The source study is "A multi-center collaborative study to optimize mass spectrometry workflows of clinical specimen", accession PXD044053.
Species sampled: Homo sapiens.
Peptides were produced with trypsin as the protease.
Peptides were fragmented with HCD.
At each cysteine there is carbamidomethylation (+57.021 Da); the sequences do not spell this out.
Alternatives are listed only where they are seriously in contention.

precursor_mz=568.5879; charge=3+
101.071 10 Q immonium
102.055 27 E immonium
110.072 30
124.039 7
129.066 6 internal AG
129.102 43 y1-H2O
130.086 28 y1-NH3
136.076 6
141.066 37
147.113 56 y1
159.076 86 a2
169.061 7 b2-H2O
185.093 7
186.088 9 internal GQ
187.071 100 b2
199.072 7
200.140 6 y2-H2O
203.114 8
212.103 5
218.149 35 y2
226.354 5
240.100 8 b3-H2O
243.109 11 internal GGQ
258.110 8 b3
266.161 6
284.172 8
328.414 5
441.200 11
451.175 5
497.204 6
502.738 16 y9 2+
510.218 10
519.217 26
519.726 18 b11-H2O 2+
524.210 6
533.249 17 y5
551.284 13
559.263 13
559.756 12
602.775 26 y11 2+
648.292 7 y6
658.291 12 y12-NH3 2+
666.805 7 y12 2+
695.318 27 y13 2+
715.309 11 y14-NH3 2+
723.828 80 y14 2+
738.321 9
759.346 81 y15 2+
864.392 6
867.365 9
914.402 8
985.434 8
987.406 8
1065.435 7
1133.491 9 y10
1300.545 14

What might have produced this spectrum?
GEAGGQAEAREN(deam)GEEAK (0.95)